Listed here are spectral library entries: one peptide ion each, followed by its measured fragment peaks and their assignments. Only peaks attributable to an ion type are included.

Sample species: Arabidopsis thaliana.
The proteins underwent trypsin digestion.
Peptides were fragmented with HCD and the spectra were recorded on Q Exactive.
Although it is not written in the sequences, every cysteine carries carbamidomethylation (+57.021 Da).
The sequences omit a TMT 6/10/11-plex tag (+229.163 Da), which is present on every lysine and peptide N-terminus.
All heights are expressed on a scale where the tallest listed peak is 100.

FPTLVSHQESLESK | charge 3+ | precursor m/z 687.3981
mz[110.07] = 100 immonium H
mz[120.08] = 10 immonium F
mz[197.11] = 6 SH-28 internal
mz[207.09] = 5 SH-18 internal
mz[225.10] = 12 SH internal
mz[230.17] = 64 intact tag
mz[266.13] = 5 HQ internal
mz[349.25] = 11 a1
mz[376.28] = 27 y1
mz[377.24] = 23 b1
mz[463.32] = 26 y2
mz[498.31] = 6 PTLVS internal
mz[557.34] = 8 b3-18
mz[575.35] = 17 b3
mz[592.36] = 22 y3
mz[635.37] = 7 PTLVSH internal
mz[669.87] = 5 b10-17^2
mz[705.45] = 9 y4
mz[787.50] = 15 b5
mz[792.48] = 14 y5
mz[856.53] = 7 b6-18
mz[857.53] = 7 b6-18 13C
mz[874.54] = 25 b6
mz[875.54] = 26 b6 13C
mz[921.52] = 14 y6
Est. probability: 0.99

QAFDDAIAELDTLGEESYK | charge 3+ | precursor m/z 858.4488
mz[120.08] = 17 immonium F
mz[230.17] = 45 intact tag
mz[376.28] = 56 y1
mz[429.27] = 12 b2
mz[539.34] = 26 y2
mz[576.34] = 11 b3
mz[626.38] = 28 y3
mz[627.38] = 23 y3 13C
mz[755.42] = 19 y4
mz[806.40] = 39 b5
mz[807.41] = 40 b5 13C
mz[849.45] = 13 a6
mz[877.43] = 89 b6
mz[878.43] = 100 b6 13C
mz[941.49] = 43 y6
mz[990.53] = 33 b7
Est. probability: 0.99

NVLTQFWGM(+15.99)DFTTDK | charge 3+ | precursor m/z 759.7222
mz[120.08] = 78 immonium F
mz[159.09] = 100 immonium W
mz[205.06] = 12 GM(+15.99) internal
mz[212.10] = 3 TQ-18 internal
mz[230.11] = 7 TQ internal
mz[230.17] = 52 intact tag
mz[231.11] = 3 TQ internal 13C
mz[244.11] = 3 WG internal
mz[263.07] = 8 M(+15.99)D internal
mz[306.16] = 6 FW-28 internal
mz[320.09] = 15 GM(+15.99)D internal
mz[334.15] = 5 FW internal
mz[344.21] = 16 b1
mz[376.27] = 66 y1
mz[415.29] = 11 a2
mz[443.28] = 45 b2
mz[491.30] = 31 y2
mz[506.17] = 5 WGM(+15.99)D internal
mz[556.36] = 51 b3
mz[574.34] = 8 y3-18
mz[592.35] = 52 y3
mz[639.40] = 15 b4-18
mz[657.41] = 35 b4
mz[693.40] = 60 y4
mz[757.47] = 13 a5
mz[767.46] = 22 b5-18
mz[785.47] = 79 b5
mz[822.45] = 3 y5-18
mz[840.46] = 22 y5
mz[904.54] = 13 a6
mz[915.50] = 3 b6-17
mz[932.54] = 52 b6
mz[937.48] = 4 y6-18
mz[955.49] = 18 y6
mz[1038.52] = 5 y7-64
mz[1090.62] = 5 a7
mz[1095.55] = 20 y8-64
mz[1118.62] = 7 b7
mz[1119.60] = 4 b7 13C
mz[1159.55] = 5 y8
mz[1175.64] = 5 b8
mz[1281.61] = 3 y9-64
Est. probability: 0.99

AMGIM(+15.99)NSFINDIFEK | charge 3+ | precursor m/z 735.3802
mz[120.08] = 95 immonium F
mz[171.11] = 11 GI internal
mz[184.07] = 11 NS-18 internal
mz[202.08] = 21 NS internal
mz[228.13] = 7 IN internal
mz[230.08] = 19 ND internal
mz[230.17] = 44 intact tag
mz[301.21] = 15 b1
mz[343.16] = 19 IND internal
mz[375.20] = 24 FIN internal
mz[376.19] = 12 FIN internal 13C
mz[376.27] = 75 y1
mz[489.27] = 22 b3
mz[505.32] = 58 y2
mz[574.36] = 18 a4
mz[602.35] = 100 b4
mz[652.38] = 97 y3
mz[685.40] = 12 b5-64
mz[749.38] = 46 b5
mz[765.47] = 22 y4
mz[863.43] = 12 b6
mz[880.50] = 16 y5
mz[933.45] = 20 b7-17
mz[950.47] = 24 b7
mz[994.54] = 20 y6
mz[1097.53] = 13 b8
mz[1098.54] = 14 b8 13C
mz[1107.63] = 16 y7
Est. probability: 0.90

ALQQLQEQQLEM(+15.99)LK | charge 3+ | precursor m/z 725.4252
mz[230.17] = 100 intact tag
mz[376.28] = 68 y1
mz[414.30] = 18 b2
mz[489.37] = 14 y2
mz[542.36] = 18 b3
mz[572.41] = 17 y3-64
mz[670.42] = 31 b4
mz[701.46] = 22 y4-64
mz[783.51] = 20 b5
mz[911.57] = 14 b6
Est. probability: 0.99